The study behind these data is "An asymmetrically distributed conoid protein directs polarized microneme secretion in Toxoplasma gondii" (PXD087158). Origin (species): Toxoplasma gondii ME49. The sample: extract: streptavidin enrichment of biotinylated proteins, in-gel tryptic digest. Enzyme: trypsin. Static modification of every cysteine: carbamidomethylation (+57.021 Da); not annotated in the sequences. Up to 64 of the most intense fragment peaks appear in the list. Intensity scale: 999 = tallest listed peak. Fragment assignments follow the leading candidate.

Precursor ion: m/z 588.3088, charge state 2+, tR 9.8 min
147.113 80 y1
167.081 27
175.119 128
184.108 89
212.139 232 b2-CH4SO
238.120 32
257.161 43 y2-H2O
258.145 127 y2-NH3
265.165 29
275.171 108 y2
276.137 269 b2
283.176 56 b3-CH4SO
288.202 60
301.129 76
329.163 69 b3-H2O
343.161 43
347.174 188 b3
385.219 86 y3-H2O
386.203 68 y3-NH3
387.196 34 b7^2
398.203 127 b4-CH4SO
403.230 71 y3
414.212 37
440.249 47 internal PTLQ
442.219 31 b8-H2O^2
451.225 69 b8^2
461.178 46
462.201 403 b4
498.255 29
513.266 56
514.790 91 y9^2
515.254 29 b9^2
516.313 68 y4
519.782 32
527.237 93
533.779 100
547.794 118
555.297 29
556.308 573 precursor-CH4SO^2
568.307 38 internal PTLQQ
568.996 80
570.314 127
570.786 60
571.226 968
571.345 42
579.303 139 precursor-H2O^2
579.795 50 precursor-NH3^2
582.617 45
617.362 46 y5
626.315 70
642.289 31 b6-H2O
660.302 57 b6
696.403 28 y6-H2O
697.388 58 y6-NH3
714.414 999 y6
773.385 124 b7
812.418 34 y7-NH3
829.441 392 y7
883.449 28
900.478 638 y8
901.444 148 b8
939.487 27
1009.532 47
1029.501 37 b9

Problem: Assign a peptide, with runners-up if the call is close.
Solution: {"M[+15.9949]KADPTLQQK": "99%"}

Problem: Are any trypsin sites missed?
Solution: It contains 1, located after K2.

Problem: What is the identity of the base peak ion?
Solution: The signal at m/z 714.414 corresponds to y6, namely the last 6 residues (PTLQQK), charge 1+.

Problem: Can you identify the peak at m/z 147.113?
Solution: The ion y1 gives the peak at m/z 147.113; it corresponds to the last residue (K), charge 1+.

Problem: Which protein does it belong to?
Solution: 60S ribosomal protein L18a (RPL18A, A0A125YSP5), residues 1 to 10.